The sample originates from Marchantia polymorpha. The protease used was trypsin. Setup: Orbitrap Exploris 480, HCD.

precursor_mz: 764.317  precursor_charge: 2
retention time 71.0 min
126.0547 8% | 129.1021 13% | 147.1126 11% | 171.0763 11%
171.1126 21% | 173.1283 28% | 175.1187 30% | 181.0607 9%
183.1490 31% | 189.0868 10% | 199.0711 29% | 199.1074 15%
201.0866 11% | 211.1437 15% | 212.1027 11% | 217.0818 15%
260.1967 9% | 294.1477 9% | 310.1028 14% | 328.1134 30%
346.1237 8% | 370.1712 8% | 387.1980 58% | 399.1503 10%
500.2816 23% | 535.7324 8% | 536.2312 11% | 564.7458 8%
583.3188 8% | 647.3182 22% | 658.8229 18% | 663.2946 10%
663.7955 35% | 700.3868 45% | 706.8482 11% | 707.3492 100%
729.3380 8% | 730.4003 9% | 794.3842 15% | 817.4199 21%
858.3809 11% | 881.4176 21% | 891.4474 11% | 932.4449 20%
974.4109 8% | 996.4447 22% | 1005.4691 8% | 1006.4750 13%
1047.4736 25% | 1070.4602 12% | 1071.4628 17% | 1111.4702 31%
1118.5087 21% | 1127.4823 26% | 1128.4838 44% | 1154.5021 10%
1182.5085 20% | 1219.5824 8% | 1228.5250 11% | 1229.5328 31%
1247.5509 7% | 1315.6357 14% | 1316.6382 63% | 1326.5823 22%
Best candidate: ESEADDSFM(+15.99)LPDR, near certain
PTMs: oxidation on M9 | Share of listed intensity explained: 37% | Bond coverage: 10 of 12 | Protein: COP1-interacting protein 7 (AXG93_3544s1010, A0A176VPS5) | Protein positions: 1005-1017 | Taxon: Marchantia polymorpha
Fragment ions:
175.1187 y1
387.1980 y3
500.2816 y4
647.3182 y5
794.3842 y6
881.4176 y7
996.4447 y8
1111.4702 y9
1182.5085 y10
217.0818 b2
346.1237 b3
370.1712 y3-NH3
583.3188 y5-CH4SO
817.4199 y7-CH4SO
932.4449 y8-CH4SO
1047.4736 y9-CH4SO
1118.5087 y10-CH4SO
1247.5509 y11-CH4SO
199.0711 b2-H2O
328.1134 b3-H2O
399.1503 b4-H2O
189.0868 a2